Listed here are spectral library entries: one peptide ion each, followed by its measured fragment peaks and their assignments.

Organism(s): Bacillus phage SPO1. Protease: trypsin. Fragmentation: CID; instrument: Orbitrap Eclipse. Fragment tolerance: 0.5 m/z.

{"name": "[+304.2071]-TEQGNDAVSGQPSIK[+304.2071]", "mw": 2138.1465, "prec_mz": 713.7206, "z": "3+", "productMz": [273.0, 372.0, 374.7, 438.7, 451.1, 452.2, 467.0, 467.5, 492.9, 502.1, 510.7, 511.7, 522.3, 551.7, 552.5, 560.2, 564.2, 580.9, 581.7, 594.6, 603.5, 604.4, 613.2, 622.9, 632.8, 640.7, 653.0, 657.5, 677.8, 681.7, 683.5, 684.3, 686.2, 687.0, 687.4, 689.7, 691.7, 695.2, 696.2, 701.5, 704.8, 744.9, 748.2, 749.5, 779.3, 788.0, 827.1, 835.7, 836.6, 844.5, 845.2, 1020.3, 1021.4, 1119.3, 1120.3, 1121.1, 1206.2, 1207.1, 1263.3, 1265.5, 1271.5, 1272.3, 1391.4, 1392.4], "h": [135, 38, 631, 39, 381, 50, 46, 29, 31, 91, 249, 35, 91, 29, 194, 590, 88, 71, 29, 52, 182, 76, 28, 126, 63, 87, 32, 28, 38, 661, 33, 28, 29, 43, 43, 40, 50, 67, 705, 34, 58, 47, 999, 123, 54, 41, 33, 260, 60, 59, 105, 134, 47, 252, 75, 32, 31, 37, 30, 37, 60, 49, 277, 191], "ann": ["", "", "y4++", "y5++", "y1", "y1 isotope", "", "", "", "", "y7++ or b7++", "", "", "", "", "y8++ or b8++", "y2", "", "", "b9-H2O++", "b9++", "", "", "", "", "", "", "", "", "", "", "", "", "", "", "", "", "", "b11++", "", "", "b12++", "y4", "", "", "", "", "b14-H2O++", "", "", "b14++", "b7 or y7", "", "b8 or y8", "", "", "b9", "", "b10", "", "", "", "b11", "b11 isotope"]}
P(correct): 0.99

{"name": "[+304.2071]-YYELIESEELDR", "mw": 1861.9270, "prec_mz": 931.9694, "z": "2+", "productMz": [451.2, 452.1, 468.1, 532.0, 631.0, 748.0, 748.9, 760.0, 770.0, 833.3, 834.6, 840.1, 851.4, 865.8, 867.7, 873.0, 876.0, 877.2, 878.5, 880.7, 882.1, 882.9, 887.9, 890.0, 890.7, 896.4, 898.6, 899.6, 905.2, 912.1, 913.5, 914.1, 915.2, 920.9, 922.7, 986.1, 988.9, 989.9, 1017.4, 1046.8, 1091.3, 1098.0, 1103.2, 1115.2, 1116.0, 1164.9, 1172.5, 1232.1, 1265.8, 1320.1, 1395.4, 1432.3, 1460.1, 1688.3, 1689.3, 1701.4, 1702.3, 1703.2, 1704.4, 1705.2, 1706.3, 1707.2, 1708.3, 1709.2], "h": [213, 119, 238, 158, 173, 378, 113, 381, 179, 222, 112, 113, 118, 120, 191, 291, 163, 123, 113, 149, 189, 157, 271, 200, 129, 278, 248, 999, 314, 190, 470, 428, 214, 193, 158, 413, 151, 154, 143, 161, 122, 138, 273, 135, 158, 116, 141, 130, 123, 149, 577, 117, 170, 693, 255, 169, 493, 425, 232, 380, 510, 725, 637, 114], "ann": ["", "", "b1", "y4", "b2", "y6", "y6 isotope", "b3", "", "", "", "", "", "", "", "b4", "", "", "", "", "", "", "", "", "", "", "", "", "", "", "", "", "", "", "precursor-H2O++", "b5", "", "", "", "", "", "", "y9", "b6", "", "", "", "", "", "", "y11", "", "", "", "", "", "", "", "", "", "", "", "", ""]}
P(correct): 0.99